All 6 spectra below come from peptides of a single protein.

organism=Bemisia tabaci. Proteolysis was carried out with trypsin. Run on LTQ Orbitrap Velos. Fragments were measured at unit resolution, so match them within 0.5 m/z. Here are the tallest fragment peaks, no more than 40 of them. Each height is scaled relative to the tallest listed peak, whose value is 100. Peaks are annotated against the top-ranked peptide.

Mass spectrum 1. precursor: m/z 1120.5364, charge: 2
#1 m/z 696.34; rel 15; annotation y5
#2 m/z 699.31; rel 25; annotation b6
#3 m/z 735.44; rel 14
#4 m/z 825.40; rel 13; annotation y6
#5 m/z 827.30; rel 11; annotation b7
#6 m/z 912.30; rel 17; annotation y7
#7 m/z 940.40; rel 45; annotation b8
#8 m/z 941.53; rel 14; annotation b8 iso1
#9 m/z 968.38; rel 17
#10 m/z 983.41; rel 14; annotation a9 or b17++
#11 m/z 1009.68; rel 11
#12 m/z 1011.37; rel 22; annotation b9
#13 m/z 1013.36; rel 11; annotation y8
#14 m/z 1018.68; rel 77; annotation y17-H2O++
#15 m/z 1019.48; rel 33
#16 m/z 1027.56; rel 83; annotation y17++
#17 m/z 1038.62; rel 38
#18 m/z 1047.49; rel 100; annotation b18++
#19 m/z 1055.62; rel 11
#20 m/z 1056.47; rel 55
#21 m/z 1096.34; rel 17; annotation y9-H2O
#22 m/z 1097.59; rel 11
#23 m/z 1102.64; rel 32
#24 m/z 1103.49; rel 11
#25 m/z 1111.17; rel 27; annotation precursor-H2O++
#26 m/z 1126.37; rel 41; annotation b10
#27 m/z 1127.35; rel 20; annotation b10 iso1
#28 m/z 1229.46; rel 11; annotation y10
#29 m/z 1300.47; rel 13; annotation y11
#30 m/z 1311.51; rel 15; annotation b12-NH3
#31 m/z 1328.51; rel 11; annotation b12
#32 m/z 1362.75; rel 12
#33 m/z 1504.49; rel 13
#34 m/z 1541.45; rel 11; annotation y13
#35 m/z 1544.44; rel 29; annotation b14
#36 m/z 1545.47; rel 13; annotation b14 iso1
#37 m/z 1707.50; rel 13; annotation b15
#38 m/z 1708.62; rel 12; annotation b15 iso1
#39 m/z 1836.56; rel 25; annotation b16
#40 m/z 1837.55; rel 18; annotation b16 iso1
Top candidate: ADQLRDQIADTTSEYEKEK [0.99]

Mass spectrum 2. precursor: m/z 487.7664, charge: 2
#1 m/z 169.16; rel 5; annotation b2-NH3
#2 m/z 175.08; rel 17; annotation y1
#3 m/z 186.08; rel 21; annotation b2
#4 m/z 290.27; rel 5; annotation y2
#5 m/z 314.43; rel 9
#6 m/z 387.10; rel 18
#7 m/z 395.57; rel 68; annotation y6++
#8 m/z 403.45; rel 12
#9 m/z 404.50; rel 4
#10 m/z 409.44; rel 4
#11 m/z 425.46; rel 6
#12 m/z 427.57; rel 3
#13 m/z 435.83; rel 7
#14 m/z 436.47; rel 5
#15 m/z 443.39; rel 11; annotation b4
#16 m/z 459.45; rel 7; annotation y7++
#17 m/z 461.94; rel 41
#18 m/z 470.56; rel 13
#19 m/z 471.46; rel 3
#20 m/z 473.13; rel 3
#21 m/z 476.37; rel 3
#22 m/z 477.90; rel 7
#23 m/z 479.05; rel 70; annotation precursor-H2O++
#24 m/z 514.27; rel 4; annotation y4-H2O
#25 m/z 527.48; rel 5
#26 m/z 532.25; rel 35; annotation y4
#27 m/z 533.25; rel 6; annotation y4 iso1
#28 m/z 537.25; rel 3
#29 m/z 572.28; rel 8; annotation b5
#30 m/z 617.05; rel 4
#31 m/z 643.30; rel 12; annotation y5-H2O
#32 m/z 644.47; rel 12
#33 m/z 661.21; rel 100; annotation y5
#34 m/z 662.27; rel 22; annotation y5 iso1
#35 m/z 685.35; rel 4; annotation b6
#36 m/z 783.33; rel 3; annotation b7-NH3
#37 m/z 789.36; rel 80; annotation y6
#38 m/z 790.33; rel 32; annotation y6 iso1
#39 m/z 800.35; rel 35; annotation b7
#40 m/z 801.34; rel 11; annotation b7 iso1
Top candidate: GKKEEIDR [0.99]

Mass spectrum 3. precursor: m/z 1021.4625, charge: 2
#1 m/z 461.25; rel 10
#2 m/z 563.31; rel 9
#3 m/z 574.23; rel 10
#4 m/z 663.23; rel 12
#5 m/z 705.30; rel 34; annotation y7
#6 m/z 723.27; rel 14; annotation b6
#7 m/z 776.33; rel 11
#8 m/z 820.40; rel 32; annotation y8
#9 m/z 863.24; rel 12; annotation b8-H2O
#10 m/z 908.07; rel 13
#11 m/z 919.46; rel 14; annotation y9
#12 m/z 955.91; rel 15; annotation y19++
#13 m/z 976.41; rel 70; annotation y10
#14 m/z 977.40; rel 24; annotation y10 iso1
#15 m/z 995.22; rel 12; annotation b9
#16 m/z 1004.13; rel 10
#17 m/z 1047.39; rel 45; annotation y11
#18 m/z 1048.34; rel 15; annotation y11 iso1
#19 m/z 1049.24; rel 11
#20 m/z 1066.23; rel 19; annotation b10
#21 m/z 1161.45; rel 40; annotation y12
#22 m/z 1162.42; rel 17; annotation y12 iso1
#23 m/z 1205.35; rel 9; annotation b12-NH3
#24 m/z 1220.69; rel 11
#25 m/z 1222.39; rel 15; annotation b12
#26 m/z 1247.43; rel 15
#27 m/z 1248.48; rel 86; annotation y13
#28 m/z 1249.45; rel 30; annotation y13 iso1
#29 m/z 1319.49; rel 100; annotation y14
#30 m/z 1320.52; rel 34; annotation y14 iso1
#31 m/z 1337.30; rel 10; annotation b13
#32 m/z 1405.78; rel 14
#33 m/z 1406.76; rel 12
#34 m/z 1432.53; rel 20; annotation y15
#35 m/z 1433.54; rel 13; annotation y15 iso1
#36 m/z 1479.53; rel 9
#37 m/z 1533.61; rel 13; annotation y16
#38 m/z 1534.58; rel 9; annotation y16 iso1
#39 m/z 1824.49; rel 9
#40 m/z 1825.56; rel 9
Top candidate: MPC[+45.9877]MTIASNAGVDASMVVAK [0.99]

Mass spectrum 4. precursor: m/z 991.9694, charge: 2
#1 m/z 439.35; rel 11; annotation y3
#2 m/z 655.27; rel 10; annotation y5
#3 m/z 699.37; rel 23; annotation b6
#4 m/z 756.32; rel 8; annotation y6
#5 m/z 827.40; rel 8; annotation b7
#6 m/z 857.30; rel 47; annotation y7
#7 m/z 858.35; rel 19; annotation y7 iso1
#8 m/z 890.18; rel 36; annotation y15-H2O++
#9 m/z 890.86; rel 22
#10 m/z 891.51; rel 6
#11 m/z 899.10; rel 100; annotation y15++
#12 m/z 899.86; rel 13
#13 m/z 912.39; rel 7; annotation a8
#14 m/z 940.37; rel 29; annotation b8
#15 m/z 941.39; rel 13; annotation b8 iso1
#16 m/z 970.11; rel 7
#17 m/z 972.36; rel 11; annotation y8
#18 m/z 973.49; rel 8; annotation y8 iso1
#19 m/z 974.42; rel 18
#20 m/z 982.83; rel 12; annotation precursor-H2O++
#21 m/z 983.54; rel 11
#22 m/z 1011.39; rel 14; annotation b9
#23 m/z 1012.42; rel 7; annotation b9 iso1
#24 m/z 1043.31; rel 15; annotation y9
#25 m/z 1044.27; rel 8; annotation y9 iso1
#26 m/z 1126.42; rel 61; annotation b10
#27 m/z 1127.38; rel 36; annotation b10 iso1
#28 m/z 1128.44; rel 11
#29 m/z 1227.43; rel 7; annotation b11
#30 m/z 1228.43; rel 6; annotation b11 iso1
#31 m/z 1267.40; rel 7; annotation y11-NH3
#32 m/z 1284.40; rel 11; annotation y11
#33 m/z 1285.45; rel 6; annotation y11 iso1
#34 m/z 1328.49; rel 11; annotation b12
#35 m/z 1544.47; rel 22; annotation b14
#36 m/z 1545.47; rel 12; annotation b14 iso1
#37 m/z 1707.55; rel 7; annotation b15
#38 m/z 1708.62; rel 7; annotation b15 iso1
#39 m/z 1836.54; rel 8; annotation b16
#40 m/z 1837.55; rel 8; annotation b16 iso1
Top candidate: ADQLRDQIADTTSEYEK [0.99]

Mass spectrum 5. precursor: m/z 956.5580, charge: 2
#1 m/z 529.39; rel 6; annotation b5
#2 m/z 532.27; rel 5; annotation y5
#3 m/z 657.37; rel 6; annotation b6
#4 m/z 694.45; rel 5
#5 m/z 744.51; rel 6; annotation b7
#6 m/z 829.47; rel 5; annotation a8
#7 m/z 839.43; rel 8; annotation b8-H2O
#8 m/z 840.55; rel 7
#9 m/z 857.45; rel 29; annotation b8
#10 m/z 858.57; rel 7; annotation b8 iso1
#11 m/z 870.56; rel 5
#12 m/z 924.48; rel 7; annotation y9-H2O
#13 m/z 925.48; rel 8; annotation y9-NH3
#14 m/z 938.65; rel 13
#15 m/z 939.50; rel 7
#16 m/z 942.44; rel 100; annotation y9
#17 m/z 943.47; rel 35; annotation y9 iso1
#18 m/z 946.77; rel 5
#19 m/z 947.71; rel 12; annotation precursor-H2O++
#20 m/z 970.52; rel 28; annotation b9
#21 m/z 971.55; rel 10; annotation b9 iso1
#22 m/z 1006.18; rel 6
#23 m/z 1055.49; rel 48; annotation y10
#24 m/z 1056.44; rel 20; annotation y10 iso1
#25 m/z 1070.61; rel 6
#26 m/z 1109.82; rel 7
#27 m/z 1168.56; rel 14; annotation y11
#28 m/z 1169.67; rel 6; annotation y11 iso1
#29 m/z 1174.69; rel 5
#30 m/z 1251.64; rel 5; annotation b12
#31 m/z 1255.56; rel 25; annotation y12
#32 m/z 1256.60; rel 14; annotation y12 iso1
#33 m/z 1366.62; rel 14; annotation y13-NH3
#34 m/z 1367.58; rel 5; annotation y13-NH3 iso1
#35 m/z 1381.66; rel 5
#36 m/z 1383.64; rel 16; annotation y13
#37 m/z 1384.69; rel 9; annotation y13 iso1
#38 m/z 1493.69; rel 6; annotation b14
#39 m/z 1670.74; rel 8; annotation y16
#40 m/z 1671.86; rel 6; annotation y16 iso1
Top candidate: KISSIQSIIPALELANSK [0.99]

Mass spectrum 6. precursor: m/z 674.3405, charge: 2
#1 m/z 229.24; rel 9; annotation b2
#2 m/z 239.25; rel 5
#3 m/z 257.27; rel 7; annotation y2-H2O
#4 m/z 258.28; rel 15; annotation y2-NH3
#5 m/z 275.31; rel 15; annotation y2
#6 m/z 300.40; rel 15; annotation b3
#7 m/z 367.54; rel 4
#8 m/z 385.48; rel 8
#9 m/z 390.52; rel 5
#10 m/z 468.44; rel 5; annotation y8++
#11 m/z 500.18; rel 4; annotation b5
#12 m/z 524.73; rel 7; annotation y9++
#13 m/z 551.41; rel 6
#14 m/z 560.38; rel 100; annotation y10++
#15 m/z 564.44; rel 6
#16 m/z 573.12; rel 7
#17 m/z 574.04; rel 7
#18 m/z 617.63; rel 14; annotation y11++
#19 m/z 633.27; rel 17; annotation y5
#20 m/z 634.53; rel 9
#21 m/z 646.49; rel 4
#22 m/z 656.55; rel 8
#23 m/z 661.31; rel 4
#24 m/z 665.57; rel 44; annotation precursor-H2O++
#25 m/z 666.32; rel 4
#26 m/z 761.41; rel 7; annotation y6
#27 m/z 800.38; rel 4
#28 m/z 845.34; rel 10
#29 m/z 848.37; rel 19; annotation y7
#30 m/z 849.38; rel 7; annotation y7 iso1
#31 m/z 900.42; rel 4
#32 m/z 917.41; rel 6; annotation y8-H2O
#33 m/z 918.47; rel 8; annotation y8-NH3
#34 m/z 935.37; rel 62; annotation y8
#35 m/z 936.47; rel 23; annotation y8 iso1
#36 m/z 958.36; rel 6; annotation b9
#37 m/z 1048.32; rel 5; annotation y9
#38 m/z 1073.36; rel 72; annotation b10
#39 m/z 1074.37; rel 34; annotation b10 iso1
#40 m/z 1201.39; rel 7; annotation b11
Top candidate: LDAISSKNEDQK [0.99]

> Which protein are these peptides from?
Heat shock protein 60 (BEMITA_LOCUS8461, A0A7S5HG04).

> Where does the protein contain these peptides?
KISSIQSIIPALELANSK (248-265), GKKEEIDR (360-367), ADQLRDQIADTTSEYEK (369-385), ADQLRDQIADTTSEYEKEK (369-387), LDAISSKNEDQK (449-460), MPCMTIASNAGVDASMVVAK (472-491).

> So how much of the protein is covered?
The peptides cover 77 of the 576 residues, i.e. 13%.